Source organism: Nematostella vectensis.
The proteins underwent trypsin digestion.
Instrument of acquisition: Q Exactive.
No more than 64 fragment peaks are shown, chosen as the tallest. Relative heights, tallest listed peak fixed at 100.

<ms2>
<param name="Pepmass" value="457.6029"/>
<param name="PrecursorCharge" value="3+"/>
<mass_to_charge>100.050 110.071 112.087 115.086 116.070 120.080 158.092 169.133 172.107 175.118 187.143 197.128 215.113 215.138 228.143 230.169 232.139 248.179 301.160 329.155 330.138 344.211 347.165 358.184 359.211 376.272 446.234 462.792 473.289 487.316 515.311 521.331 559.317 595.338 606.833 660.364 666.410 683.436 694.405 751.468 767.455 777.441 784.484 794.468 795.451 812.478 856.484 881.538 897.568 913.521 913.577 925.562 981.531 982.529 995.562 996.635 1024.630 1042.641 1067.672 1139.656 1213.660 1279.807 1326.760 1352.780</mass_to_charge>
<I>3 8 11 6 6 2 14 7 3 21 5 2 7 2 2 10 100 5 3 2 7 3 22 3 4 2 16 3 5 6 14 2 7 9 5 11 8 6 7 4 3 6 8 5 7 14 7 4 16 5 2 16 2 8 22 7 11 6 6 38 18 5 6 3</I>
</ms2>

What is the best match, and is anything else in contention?
  (tmt)-ERPVTIVN(deam)GR	0.99

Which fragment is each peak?
112.087 (immonium R-NH3); 158.092 (y1-NH3); 169.133 (PV-CO internal); 175.118 (y1); 187.143 (TI-CO internal); 197.128 (PV internal); 215.113 (y2-NH3); 215.138 (TI internal); 230.169 (tag ion); 232.139 (y2); 329.155 (y3-H2O); 330.138 (y3-NH3); 347.165 (y3); 359.211 (b1); 446.234 (y4); 487.316 (a2); 515.311 (b2); 559.317 (y5); 595.338 (b3-NH3); 660.364 (y6); 694.405 (b4-NH3); 784.484 (a5); 794.468 (b5-H2O); 795.451 (b5-NH3); 812.478 (b5); 856.484 (y8); 897.568 (a6); 925.562 (b6); 995.562 (y9-NH3); 996.635 (a7); 1024.630 (b7); 1139.656 (b8)